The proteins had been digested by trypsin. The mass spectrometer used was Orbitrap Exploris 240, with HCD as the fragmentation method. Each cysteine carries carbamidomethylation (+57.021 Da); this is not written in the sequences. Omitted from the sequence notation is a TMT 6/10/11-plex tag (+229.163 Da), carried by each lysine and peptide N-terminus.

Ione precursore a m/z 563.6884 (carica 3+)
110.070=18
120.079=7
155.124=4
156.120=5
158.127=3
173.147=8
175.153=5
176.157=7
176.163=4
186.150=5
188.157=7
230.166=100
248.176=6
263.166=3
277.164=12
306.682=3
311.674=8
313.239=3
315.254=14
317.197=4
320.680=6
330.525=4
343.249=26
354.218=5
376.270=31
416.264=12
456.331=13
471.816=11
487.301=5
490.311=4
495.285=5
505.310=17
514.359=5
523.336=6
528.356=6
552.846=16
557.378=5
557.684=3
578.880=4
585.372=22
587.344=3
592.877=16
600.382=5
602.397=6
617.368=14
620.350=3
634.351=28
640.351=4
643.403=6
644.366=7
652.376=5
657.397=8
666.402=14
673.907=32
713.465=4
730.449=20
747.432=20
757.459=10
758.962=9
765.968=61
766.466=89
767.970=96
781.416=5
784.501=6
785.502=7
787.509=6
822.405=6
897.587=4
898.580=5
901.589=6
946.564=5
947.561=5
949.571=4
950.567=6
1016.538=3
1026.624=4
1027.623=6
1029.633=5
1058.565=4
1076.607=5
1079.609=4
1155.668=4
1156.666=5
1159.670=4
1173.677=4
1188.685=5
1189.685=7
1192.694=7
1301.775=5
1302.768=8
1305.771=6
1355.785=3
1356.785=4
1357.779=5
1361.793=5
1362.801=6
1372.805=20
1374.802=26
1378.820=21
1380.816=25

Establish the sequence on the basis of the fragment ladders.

The neutral mass is 1688.043 Da for the 3+ precursor at m/z 563.6884.

y ladder, read from the C-terminal end, beginning with water plus a proton (19.018):
y1 376.270: +357.252 = K(+229.16)
y2 505.310: +129.040 = E
y3 634.351: +129.041 = E
y4 747.432: +113.081 = L/I
Beyond the last y ion, up to the whole peptide (MH+): 941.62 = a gap, left open

Stepping through the b ions from the N-terminus, beginning from a proton (1.007):
b1 343.249: +342.242 = L/I with the terminal +229.16
b2 456.331: +113.082 = L/I
b3 585.372: +129.041 = E

From b 585.372, y 747.432 and the neutral mass: 357.25 = K(+229.16)

The matched peptide is LLEKIEEK, calculated mass 1688.069 Da. The mass differences alone cannot distinguish L from I.

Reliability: 99%
Labelled peaks:
  376.270 y_1
  505.310 y_2
  634.351 y_3
  747.432 y_4
  552.846 y_5++
  617.368 y_6++
  673.907 y_7++
  343.249 b_1
  456.331 b_2
  585.372 b_3
  471.816 b_4++
  528.356 b_5++
  592.877 b_6++
  657.397 b_7++
  487.301 y_2-H2O
  315.254 a_1
  557.378 a_3
  557.684 parent-H2O+++
  600.382 int LEK
  713.465 int LEKI
  230.166 intact tag